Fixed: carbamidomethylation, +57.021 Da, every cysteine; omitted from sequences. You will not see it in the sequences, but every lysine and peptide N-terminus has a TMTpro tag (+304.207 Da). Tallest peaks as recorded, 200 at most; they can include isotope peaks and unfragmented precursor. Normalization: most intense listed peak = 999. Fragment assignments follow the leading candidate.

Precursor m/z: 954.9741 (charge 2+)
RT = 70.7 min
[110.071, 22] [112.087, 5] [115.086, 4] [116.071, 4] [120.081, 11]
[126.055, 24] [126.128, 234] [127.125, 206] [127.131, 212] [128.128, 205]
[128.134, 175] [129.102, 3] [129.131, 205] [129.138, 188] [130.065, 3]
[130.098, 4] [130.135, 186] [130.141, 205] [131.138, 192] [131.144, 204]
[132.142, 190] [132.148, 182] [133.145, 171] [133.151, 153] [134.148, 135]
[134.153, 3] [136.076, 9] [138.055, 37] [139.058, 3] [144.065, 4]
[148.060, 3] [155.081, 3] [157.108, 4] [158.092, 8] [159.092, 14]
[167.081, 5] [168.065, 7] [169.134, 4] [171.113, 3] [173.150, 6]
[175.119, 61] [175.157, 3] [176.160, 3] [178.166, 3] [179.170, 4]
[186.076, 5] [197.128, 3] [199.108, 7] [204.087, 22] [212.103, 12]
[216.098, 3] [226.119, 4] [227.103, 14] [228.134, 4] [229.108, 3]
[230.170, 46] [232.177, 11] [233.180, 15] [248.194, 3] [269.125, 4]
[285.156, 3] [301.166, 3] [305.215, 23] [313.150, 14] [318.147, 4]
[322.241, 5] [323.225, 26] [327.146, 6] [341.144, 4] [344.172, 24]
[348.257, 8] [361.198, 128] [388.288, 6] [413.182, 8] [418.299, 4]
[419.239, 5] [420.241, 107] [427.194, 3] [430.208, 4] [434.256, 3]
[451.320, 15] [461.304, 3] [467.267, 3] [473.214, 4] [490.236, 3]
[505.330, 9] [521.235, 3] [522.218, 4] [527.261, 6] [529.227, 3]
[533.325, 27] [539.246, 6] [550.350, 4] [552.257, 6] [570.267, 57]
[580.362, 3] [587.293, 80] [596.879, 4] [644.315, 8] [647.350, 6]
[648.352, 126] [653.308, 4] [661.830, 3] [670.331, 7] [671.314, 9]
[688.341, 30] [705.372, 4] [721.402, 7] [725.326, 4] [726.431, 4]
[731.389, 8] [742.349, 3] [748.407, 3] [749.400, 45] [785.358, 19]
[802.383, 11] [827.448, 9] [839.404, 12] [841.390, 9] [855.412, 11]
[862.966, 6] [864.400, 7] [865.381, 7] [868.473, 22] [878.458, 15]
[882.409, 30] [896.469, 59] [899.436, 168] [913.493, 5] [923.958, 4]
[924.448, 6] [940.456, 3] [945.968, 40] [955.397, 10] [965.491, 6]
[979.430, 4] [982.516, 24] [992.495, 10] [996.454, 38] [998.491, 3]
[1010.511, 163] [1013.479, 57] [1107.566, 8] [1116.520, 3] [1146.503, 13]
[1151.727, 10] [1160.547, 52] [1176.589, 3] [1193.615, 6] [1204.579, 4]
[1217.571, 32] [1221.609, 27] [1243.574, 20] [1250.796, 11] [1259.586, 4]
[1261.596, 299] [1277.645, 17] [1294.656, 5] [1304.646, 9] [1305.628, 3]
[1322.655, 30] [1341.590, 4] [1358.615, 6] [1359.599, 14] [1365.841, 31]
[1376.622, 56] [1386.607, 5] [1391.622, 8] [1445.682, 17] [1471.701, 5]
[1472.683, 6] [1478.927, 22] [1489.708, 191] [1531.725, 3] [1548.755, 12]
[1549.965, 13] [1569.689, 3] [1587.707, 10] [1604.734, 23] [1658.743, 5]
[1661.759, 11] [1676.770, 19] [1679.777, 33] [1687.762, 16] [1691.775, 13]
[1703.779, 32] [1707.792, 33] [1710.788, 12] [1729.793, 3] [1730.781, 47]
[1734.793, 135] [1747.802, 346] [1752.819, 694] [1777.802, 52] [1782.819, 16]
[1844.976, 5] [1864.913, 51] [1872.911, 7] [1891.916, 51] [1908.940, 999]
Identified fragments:
112.087 → imm. R-NH3
120.081 → imm. F
126.128 → tag reporter
127.125 → tag reporter
127.131 → tag reporter
128.128 → tag reporter
128.134 → tag reporter
129.131 → tag reporter
129.138 → tag reporter
130.135 → tag reporter
130.141 → tag reporter
131.138 → tag reporter
131.144 → tag reporter
132.142 → tag reporter
132.148 → tag reporter
133.145 → tag reporter
133.151 → tag reporter
134.148 → tag reporter
134.153 → tag reporter
157.108 → y1-H2O
158.092 → y1-NH3
159.092 → imm. W
175.119 → y1
305.215 → tag ion
313.150 → internal PNT
344.172 → y2-NH3
361.198 → y2
413.182 → internal PEW
420.241 → b1
427.194 → internal NPNT
473.214 → y3-NH3
490.236 → y3
505.330 → a2
533.325 → b2
539.246 → internal PNTPE
570.267 → y4-NH3
587.293 → y4
648.352 → b3
670.331 → y5-H2O
671.314 → y5-NH3
688.341 → y5
721.402 → a4
725.326 → internal PNTPEW
731.389 → b4-H2O
749.400 → b4
785.358 → y6-NH3
802.383 → y6
868.473 → a5
878.458 → b5-H2O
882.409 → y7-NH3
896.469 → b5
899.436 → y7
945.968 → prec-H2O++
982.516 → a6
992.495 → b6-H2O
996.454 → y8-NH3
1010.511 → b6
1013.479 → y8
1107.566 → b7
1160.547 → y9
1193.615 → a8
1204.579 → b8-NH3
1221.609 → b8
1243.574 → y10-H2O
1261.596 → y10
1294.656 → a9
1304.646 → b9-H2O
1305.628 → b9-NH3
1322.655 → b9
1358.615 → y11-H2O
1359.599 → y11-NH3
1376.622 → y11
1471.701 → y12-H2O
1472.683 → y12-NH3
1489.708 → y12
1531.725 → b11-NH3
1548.755 → b11
1908.940 → prec
Leading candidate: DLDTFNPNTPEWR 99%
Modified residues: only the fixed ones
Elemental formula: C79[13C]7H126N20[15N]2O27
Calculated monoisotopic mass: 1907.9338 Da
Intensity explained: 72%
Order taken from the database: none

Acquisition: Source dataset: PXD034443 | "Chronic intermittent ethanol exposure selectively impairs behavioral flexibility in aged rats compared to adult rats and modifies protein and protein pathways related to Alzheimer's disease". The sample originates from Rattus norvegicus. Recorded for this sample: material: hippocampus; time: young adult (8 weeks old at start); tmt mix: ethanol gavage and water gavage rats; fraction: 18. Proteolysis: trypsin. Data acquired on Q Exactive HF.